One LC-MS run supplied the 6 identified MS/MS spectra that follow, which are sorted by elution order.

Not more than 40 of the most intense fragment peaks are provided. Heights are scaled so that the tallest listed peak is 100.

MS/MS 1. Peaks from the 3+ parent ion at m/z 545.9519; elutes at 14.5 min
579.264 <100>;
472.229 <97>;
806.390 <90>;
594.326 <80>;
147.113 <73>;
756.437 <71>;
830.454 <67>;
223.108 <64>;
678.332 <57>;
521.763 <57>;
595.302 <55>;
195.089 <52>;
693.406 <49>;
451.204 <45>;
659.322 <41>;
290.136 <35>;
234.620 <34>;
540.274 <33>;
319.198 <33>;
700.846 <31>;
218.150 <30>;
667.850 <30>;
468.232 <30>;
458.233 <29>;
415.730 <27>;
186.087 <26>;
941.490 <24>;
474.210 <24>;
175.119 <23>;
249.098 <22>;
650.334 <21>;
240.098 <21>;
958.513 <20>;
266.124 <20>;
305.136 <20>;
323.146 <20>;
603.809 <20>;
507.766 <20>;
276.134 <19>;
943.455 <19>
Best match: HGQQQVQHVFQTAK (confidence 0.99)
Molecular formula: C71H110N24O21; Matched intensity: 73%
Peak assignments:
y1 147.11
int GQ 186.09
b2 195.09
y2 218.15
int QH 266.12
int FQ 276.13
b5++ 290.14
b3-H2O 305.14
y3 319.20
b3 323.15
y7++ 415.73
b4 451.20
b8++ 472.23
b9++ 521.76
precursor-NH3+++ 540.27
b5 579.26
y5 594.33
b10++ 595.30
a6 650.33
b11++ 659.32
b6 678.33
b12-H2O++ 700.85
b7 806.39
y7 830.45
y8-NH3 941.49
b8 943.46
y8 958.51

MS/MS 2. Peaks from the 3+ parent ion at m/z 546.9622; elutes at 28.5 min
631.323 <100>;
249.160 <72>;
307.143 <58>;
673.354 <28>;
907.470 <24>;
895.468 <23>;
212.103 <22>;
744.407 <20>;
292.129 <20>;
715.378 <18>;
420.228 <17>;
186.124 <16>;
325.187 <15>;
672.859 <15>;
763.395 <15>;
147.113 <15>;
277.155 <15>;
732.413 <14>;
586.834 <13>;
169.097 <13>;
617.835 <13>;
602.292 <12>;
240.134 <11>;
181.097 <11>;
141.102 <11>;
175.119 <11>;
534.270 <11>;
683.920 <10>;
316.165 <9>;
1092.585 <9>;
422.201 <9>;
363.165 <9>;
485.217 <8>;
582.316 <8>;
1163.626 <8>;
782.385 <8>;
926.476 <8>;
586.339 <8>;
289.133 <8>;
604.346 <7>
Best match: IYQAAK[Carbamidomethyl]YLPNIC[Carbamidomethyl]K (confidence 0.90)
Molecular formula: C75H119N19O20S; Matched intensity: 75%
Peak assignments:
y1 147.11
int PN 212.10
a2 249.16
b2 277.16
y2-H2O 289.13
int YQ 292.13
y2 307.14
y5++ 316.17
int LPN 325.19
int YQA 363.17
y3 420.23
int PNIC[Carbamidomethyl] 485.22
y4 534.27
y9++ 582.32
y10++ 617.84
y5 631.32
y11-NH3++ 673.35
b6-NH3 715.38
y6 744.41
y12++ 763.40
b7 895.47
y7 907.47
y8 1092.59
y9 1163.63

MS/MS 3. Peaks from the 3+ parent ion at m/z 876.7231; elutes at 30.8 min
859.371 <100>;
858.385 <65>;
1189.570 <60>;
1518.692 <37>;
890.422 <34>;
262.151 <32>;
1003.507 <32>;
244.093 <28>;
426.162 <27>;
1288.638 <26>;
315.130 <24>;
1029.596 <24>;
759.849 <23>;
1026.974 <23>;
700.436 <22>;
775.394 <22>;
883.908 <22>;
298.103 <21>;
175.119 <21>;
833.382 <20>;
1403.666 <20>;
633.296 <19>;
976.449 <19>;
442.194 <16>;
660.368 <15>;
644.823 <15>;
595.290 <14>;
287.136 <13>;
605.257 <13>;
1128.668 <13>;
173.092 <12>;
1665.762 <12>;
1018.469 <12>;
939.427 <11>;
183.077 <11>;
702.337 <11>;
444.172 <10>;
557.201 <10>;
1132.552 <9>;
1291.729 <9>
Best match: EADQMTGQTFN[Deamidated]DVGEIDDEEKVR picked at isotope +1 (confidence 0.90)
Molecular formula: C107H167N29O46S; Matched intensity: 65%
Peak assignments:
a2 173.09
y1 175.12
b2-H2O 183.08
int DQ 244.09
int TGQ 287.14
b3-H2O 298.10
int ADQ 315.13
b4-H2O 426.16
b4 444.17
b5-H2O 557.20
y10++ 595.29
y11++ 644.82
y5 660.37
y12++ 702.34
y13++ 759.85
y6 775.39
y14++ 833.38
y15++ 883.91
y7 890.42
y16-NH3++ 939.43
y17++ 976.45
y8 1003.51
y18++ 1026.97
y9 1132.55
y10 1189.57
y11 1288.64
y12 1403.67
y13 1518.69
y14 1665.76

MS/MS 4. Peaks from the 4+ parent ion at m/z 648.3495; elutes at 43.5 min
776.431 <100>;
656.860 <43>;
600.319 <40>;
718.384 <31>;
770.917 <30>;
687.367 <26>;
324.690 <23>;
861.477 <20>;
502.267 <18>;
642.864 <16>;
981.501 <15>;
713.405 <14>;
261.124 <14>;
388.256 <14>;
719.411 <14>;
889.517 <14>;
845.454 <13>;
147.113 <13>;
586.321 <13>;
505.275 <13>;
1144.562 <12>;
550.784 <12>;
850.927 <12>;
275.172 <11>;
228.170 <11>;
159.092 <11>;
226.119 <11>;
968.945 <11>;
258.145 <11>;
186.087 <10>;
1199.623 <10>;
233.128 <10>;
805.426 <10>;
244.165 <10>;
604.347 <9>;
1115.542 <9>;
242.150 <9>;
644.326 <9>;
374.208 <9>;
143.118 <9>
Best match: VKAETDGKGVDVILDC[Carbamidomethyl]IGAPYLQK picked at isotope +1 (confidence 0.99)
Molecular formula: C114H189N29O37S; Matched intensity: 69%
Peak assignments:
y1 147.11
int GAP 226.12
b2 228.17
int PY-CO 233.13
int LQ 242.15
y2-NH3 258.15
int PY 261.12
y2 275.17
y5++ 324.69
int PYL 374.21
y3 388.26
int PYLQ 502.27
b11++ 550.78
b12++ 600.32
b6 644.33
b13++ 656.86
y12-NH3++ 687.37
b14++ 713.41
y6 719.41
b15++ 770.92
y7 776.43
b16++ 850.93
y8 889.52
b12 1199.62

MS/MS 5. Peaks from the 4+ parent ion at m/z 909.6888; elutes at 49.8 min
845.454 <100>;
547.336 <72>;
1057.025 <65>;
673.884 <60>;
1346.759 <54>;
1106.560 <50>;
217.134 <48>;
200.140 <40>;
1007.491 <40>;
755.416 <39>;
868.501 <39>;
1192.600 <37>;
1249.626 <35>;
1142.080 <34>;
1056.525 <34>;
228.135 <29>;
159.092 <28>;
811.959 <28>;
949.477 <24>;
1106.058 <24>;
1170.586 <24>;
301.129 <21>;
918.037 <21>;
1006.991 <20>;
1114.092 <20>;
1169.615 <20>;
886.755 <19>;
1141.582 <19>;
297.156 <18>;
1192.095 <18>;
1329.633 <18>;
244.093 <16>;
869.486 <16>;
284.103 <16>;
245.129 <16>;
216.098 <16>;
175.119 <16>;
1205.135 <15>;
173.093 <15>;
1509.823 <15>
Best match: WNYDGSSTDQAAGDDSEVILYPQAIFKDPFRK picked at isotope +2 (confidence 0.90)
Molecular formula: C163H237N41O54; Matched intensity: 41%
Peak assignments:
imm. W 159.09
y3-NH3++ 217.13
int AGD 244.09
b2-NH3 284.10
int PQA 297.16
b2 301.13
y4 547.34
y11++ 673.88
y12++ 755.42
y13++ 811.96
y14++ 868.50
y15++ 918.04
y20++ 1169.62
y21++ 1205.14
y11 1346.76
y12 1509.82

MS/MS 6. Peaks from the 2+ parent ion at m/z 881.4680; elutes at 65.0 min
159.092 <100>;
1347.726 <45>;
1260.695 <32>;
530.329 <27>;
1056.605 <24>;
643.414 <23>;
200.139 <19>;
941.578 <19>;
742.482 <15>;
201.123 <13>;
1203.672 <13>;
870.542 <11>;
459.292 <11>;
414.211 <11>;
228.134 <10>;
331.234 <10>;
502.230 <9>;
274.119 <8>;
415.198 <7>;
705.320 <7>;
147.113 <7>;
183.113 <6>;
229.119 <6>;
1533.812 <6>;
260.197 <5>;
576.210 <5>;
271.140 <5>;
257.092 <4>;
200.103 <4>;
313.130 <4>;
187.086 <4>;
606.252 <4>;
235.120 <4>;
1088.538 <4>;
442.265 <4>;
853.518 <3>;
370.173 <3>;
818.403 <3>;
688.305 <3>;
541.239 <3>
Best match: N[Deamidated]LWSGFDAQVIAQALK (confidence 0.95)
Molecular formula: C81H124N20O24; Matched intensity: 88%
Peak assignments:
y1 147.11
imm. W 159.09
int AQ 200.10
int QV-CO 200.14
a2 201.12
int QV 228.13
b2 229.12
y2 260.20
int AQA 271.14
int WS 274.12
y3 331.23
b3 415.20
y4-NH3 442.27
y4 459.29
b4 502.23
y5 530.33
b5-H2O 541.24
y6 643.41
b6-H2O 688.31
y7 742.48
y8-NH3 853.52
y8 870.54
y9 941.58
y10 1056.61
y11 1203.67
y12 1260.70
y13 1347.73
y14 1533.81

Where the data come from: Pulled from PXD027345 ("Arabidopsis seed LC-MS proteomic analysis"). Origin (species): Arabidopsis thaliana. Proteins were subjected to digestion with trypsin. The spectra come from Q Exactive HF, and fragmentation was by HCD.